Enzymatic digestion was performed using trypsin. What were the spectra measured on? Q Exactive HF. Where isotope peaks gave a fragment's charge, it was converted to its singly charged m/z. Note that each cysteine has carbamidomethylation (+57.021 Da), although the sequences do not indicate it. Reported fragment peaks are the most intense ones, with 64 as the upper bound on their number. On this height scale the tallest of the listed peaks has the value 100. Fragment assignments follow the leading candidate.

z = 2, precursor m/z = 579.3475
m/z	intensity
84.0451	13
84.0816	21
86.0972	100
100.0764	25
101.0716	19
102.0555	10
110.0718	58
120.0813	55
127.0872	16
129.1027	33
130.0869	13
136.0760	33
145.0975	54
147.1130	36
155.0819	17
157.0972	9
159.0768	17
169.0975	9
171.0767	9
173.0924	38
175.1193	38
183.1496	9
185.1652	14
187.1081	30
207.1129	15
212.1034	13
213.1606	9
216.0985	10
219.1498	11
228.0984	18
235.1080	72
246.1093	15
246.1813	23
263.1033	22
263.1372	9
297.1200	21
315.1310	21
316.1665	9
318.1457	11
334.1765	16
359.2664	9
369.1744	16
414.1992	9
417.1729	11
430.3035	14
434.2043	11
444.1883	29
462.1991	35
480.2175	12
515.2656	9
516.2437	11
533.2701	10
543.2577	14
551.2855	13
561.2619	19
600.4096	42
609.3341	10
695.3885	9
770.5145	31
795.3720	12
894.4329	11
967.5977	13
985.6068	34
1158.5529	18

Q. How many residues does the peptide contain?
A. Residues: 13.

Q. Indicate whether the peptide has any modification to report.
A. No reportable modification.

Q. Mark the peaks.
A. 147.1130 y(1) | 246.1813 y(2) | 359.2664 y(3) | 430.3035 y(4) | 600.4096 y(6) | 770.5145 y(8) | 985.6068 y(11) | 173.0924 b(2) | 129.1027 y(1)-H2O | 130.0869 y(1)-NH3 | 967.5977 y(11)-H2O | 155.0819 b(2)-H2O | 212.1034 b(3)-H2O | 145.0975 a(2) | 216.0985 TGG internal | 84.0816 K-NH3 immonium | 86.0972 L/I immonium

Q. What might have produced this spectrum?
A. ATGGTGLGLAIVK (firm)